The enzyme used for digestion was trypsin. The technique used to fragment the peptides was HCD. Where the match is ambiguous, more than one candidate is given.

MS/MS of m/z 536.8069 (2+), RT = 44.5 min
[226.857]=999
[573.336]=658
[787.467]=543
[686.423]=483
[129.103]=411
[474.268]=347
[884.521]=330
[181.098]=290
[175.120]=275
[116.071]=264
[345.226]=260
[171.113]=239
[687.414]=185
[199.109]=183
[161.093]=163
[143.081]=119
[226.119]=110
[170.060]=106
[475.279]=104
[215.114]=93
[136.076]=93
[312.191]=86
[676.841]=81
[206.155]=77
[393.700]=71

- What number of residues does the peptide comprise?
  Number of residues: 10.

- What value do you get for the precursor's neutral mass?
  First m/z − 1.00728, then × 2: 1071.599 Da.

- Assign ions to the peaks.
  175.120 → y1+ +R
345.226 → y3+ +IG
474.268 → y4+ +E
573.336 → y5+ +V
686.423 → y6+ +L
787.467 → y7+ +T
884.521 → y8+ +P
215.114 → y2-NH3+
161.093 → a2+
171.113 → int(IG)
181.098 → int(TP-H2O)
199.109 → int(TP)
312.191 → int(PTL)

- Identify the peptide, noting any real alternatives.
  STPTLVEIGR - 90%

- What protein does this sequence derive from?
  Albumin (ALB, P35747), residues 442 to 451.

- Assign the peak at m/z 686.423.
  m/z 686.423 = y6+; the last 6 residues (LVEIGR), charge 1+.

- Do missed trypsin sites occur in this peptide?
  Missed sites: 0.

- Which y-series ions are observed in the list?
  y1, y3, y4, y5, y6, y7 and y8.